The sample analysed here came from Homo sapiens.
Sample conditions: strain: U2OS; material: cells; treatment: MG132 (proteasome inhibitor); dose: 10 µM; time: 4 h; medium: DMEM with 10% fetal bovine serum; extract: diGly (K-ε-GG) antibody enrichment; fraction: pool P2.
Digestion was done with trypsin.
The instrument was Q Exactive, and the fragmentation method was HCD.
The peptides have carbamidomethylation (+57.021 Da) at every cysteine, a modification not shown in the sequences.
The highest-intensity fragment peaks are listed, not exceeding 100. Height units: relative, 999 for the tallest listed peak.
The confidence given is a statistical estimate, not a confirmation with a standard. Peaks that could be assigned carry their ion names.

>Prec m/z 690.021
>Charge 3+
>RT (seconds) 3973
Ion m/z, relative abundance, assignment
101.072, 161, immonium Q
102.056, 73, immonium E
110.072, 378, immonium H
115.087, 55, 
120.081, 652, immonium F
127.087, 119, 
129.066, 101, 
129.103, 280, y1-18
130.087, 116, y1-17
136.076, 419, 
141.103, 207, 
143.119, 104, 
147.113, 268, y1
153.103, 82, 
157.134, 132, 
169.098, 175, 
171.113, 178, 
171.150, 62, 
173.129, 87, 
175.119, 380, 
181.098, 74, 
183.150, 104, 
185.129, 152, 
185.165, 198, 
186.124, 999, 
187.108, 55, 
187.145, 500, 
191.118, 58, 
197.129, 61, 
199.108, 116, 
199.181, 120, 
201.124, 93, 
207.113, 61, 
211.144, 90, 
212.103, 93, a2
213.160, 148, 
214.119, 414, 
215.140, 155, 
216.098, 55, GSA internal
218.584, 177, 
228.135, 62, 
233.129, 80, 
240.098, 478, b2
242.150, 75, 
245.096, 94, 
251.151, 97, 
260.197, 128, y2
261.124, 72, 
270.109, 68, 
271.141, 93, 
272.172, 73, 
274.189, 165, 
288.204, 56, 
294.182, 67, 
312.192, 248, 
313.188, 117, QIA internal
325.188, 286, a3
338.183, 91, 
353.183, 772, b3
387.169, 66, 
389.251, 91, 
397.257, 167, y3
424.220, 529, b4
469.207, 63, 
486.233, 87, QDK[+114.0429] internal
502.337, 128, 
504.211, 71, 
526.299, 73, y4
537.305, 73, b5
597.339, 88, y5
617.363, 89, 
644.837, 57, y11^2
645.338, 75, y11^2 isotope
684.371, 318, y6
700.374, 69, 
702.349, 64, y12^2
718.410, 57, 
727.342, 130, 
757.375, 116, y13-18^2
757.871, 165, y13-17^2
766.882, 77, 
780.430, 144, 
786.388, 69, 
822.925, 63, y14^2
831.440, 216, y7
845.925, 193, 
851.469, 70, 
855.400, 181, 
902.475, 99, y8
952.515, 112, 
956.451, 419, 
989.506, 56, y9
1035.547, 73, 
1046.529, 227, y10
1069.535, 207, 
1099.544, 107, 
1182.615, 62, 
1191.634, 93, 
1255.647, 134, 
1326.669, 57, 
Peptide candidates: {"[-17.0265]-QQIALQDK[+114.0429]GSAFSAEHLK": "99%"}
Modified residues: cyclisation to pyroglutamate on the N-terminus and a diglycine remnant of ubiquitin on K8 | Elemental formula: C90H142N26O30 | Backbone bonds with an ion: 16 of 17 | Source protein: UV radiation resistance-associated gene protein (UVRAG, Q9P2Y5) | Protein positions: 268-285 | Organism: Homo sapiens | Measured neutral mass: 2067.041 Da | Order not shown by the fragments: Q1-Q2